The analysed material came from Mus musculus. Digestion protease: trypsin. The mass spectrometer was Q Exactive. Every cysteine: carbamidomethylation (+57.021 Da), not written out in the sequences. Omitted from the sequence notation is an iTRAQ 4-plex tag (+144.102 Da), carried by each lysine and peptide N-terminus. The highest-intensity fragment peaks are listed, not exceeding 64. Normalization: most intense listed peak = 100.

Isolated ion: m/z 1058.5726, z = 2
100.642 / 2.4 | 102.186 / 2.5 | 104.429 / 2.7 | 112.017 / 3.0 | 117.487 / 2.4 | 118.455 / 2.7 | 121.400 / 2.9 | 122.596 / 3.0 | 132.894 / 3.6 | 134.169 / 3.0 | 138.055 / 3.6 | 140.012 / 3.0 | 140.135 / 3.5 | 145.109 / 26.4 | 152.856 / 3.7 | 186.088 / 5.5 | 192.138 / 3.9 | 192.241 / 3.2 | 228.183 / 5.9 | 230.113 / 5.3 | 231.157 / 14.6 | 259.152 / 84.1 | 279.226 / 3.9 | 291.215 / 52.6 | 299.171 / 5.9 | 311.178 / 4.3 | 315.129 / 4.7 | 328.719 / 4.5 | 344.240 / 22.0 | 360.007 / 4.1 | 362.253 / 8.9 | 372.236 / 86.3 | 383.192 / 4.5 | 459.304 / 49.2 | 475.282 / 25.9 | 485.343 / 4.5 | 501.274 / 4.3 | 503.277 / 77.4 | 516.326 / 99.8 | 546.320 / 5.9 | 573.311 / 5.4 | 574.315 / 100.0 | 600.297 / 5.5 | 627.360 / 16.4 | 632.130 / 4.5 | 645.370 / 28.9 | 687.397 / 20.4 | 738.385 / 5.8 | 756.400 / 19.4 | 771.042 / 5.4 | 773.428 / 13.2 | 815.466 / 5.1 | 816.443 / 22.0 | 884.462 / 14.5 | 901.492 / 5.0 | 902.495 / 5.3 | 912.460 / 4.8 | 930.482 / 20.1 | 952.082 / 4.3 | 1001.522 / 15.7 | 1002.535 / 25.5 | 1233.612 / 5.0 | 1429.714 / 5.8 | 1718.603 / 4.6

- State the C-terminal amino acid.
  Lysine (K).

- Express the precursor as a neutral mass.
  With 1.00728 as the proton mass, (m/z − 1.00728) × 2 = 2115.131 Da.

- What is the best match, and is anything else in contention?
  NIMALENAITQQEGPAK
How sure: 99%
Not ruled out: nothing close

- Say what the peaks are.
  tag ion = 145.109 | NA internal = 186.088 | TQ internal = 230.113 | a1 = 231.157 | b1 = 259.152 | y1 = 291.215 | NAI internal = 299.171 | ENA internal = 315.129 | a2 = 344.240 | y2 = 362.253 | b2 = 372.236 | y3 = 459.304 | a3 = 475.282 | b3 = 503.277 | y4 = 516.326 | a4 = 546.320 | b4 = 574.315 | y5-H2O = 627.360 | y5 = 645.370 | b5 = 687.397 | y6-NH3 = 756.400 | y6 = 773.428 | b6 = 816.443 | y7-NH3 = 884.462 | y7 = 901.492 | a7 = 902.495 | b7 = 930.482 | b8 = 1001.522 | y8 = 1002.535

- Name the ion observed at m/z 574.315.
  m/z 574.315 corresponds to b4, i.e. the first 4 residues (NIMA), charge 1+.

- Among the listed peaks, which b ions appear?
  b1, b2, b3, b4, b5, b6, b7 and b8.

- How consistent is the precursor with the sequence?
  Calculated m/z 1058.5692 implies an error of +3.2 ppm.

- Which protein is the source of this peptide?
  Tektin-1 (Tekt1, Q9DAJ2), residues 295 to 311.